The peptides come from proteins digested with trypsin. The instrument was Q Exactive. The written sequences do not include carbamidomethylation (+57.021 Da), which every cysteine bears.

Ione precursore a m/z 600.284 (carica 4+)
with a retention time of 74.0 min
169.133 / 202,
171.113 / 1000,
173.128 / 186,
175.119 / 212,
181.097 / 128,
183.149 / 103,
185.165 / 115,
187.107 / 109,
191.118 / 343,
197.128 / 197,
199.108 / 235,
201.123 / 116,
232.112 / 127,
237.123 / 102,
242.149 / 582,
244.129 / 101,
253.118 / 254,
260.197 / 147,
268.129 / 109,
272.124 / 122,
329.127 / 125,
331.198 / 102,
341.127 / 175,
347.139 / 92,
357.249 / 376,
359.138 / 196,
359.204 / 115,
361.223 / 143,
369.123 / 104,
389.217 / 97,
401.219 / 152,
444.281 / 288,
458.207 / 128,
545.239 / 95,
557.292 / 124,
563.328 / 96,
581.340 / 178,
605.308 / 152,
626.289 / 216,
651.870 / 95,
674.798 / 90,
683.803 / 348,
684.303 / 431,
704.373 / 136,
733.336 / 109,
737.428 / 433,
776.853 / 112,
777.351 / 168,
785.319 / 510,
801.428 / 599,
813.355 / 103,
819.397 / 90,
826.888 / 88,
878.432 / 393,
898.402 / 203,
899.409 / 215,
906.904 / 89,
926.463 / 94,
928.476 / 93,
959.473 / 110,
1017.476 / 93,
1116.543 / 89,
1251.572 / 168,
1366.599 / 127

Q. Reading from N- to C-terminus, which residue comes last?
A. Lysine, K.

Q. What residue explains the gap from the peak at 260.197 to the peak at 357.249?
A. They sit 97.052 apart, and that matches proline (P) (residue mass 97.053).

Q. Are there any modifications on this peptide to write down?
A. Yes, deamidation on N11.

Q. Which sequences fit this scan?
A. GIAFPTCVSVN(+0.98)NCVCHHSPLK
Reliability: confident
Other candidates: none

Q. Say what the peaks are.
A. 260.197: y2, 357.249: y3, 444.281: y4, 581.340: y5, 878.432: y7, 1251.572: y10, 626.289: y10++, 1366.599: y11, 683.803: y11++, 733.336: y12++, 776.853: y13++, 171.113: b2, 242.149: b3, 389.217: b4, 563.328: y5-H2O, 674.798: y11-H2O++, 361.223: a4, 329.127: internal CVS-H2O, 341.127: internal PTC-H2O, 347.139: internal CVS, 359.138: internal PTC, 458.207: internal PTCV, 545.239: internal PTCVS, 684.303: y11++ 13C, 777.351: y13++ 13C

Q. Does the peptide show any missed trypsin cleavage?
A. Zero.